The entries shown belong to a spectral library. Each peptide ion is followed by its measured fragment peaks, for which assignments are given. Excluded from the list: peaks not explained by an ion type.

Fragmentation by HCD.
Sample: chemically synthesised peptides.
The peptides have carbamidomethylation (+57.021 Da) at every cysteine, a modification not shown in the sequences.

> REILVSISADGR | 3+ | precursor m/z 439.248
159.0762 -> 49 (SA internal)
173.1283 -> 157 (SI-CO internal)
201.1231 -> 98 (SI internal)
232.1401 -> 188 (y(2))
253.1216 -> 48 (y(5) 2+)
309.6629 -> 42 (y(6) 2+)
340.7076 -> 105 (b(6)-H2O 2+)
347.1669 -> 135 (y(3))
349.7138 -> 60 (b(6) 2+)
399.2345 -> 75 (b(3))
418.2037 -> 219 (y(4))
505.2358 -> 1000 (y(5))
512.3183 -> 370 (b(4))
583.3915 -> 45 (a(5))
611.3866 -> 288 (b(5))
618.3202 -> 124 (y(6))
680.4080 -> 314 (b(6)-H2O)
698.4183 -> 377 (b(6))
705.3517 -> 217 (y(7))
811.5015 -> 79 (b(7))
Confidence: high, 99%

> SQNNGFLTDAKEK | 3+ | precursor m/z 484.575
120.0808 -> 51 (immonium F)
129.1023 -> 49 (y(1)-H2O)
147.1120 -> 36 (y(1))
199.0707 -> 41 (b(2)-NH3)
216.0976 -> 254 (b(2))
346.1833 -> 57 (y(6) 2+)
402.7258 -> 48 (y(7) 2+)
455.5655 -> 64 (y(12) 3+)
478.5741 -> 193 (precursor-H2O 3+)
478.9003 -> 783 (precursor-NH3 3+)
501.2072 -> 39 (b(5))
504.7712 -> 57 (y(9) 2+)
561.7927 -> 90 (y(10) 2+)
590.3131 -> 74 (y(5))
609.8067 -> 54 (y(11)-H2O 2+)
610.3017 -> 92 (y(11)-NH3 2+)
618.8136 -> 1000 (y(11) 2+)
631.2488 -> 40 (b(6)-NH3)
648.2675 -> 61 (b(6))
674.3315 -> 73 (y(6)-NH3)
682.8453 -> 33 (y(12) 2+)
691.3621 -> 152 (y(6))
804.4524 -> 55 (y(7))
Confidence: high, 99%

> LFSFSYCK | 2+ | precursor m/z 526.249
120.0807 -> 1000 (immonium F)
129.1022 -> 61 (y(1)-H2O)
130.0862 -> 32 (y(1)-NH3)
133.0430 -> 99 (immonium C(cam))
136.0756 -> 97 (immonium Y)
147.1127 -> 62 (y(1))
207.1124 -> 140 (FS-CO internal)
217.0977 -> 20 (FS-H2O internal)
223.1076 -> 40 (SY-CO internal)
233.1644 -> 758 (a(2))
235.1071 -> 169 (FS internal)
251.1030 -> 35 (SY internal)
261.1592 -> 147 (b(2))
289.1323 -> 97 (y(2)-H2O)
290.1150 -> 58 (y(2)-NH3)
296.1051 -> 25 (YC-CO internal)
304.1288 -> 130 (SFS-H2O internal)
307.1429 -> 644 (y(2))
322.1392 -> 126 (SFS internal)
324.1005 -> 79 (YC internal)
330.1812 -> 29 (b(3)-H2O)
348.1911 -> 21 (b(3))
411.1327 -> 49 (SYC internal)
470.2061 -> 203 (y(3))
557.2380 -> 291 (y(4))
704.3055 -> 120 (y(5))
773.3255 -> 35 (y(6)-H2O)
791.3384 -> 448 (y(6))
920.3948 -> 35 (y(7)-H2O)
938.4071 -> 112 (y(7))
Confidence: high, 99%

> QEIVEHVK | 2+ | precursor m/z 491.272
147.1130 -> 26 (y(1))
230.1137 -> 18 (a(2))
240.0976 -> 12 (b(2)-H2O)
241.0819 -> 15 (b(2)-NH3)
246.1812 -> 18 (y(2))
258.1084 -> 38 (b(2))
354.1660 -> 32 (b(3)-NH3)
359.6793 -> 16 (b(6)-H2O 2+)
362.7211 -> 28 (y(6) 2+)
371.1925 -> 12 (b(3))
383.2401 -> 26 (y(3))
409.2137 -> 13 (b(7)-H2O 2+)
453.2338 -> 15 (b(4)-NH3)
482.2665 -> 839 (precursor-H2O 2+)
482.7612 -> 1000 (precursor-NH3 2+)
512.2828 -> 70 (y(4))
611.3511 -> 86 (y(5))
718.3546 -> 19 (b(6)-H2O)
724.4354 -> 81 (y(6))
818.4066 -> 13 (b(7)-NH3)
853.4803 -> 10 (y(7))
Confidence: high, 99%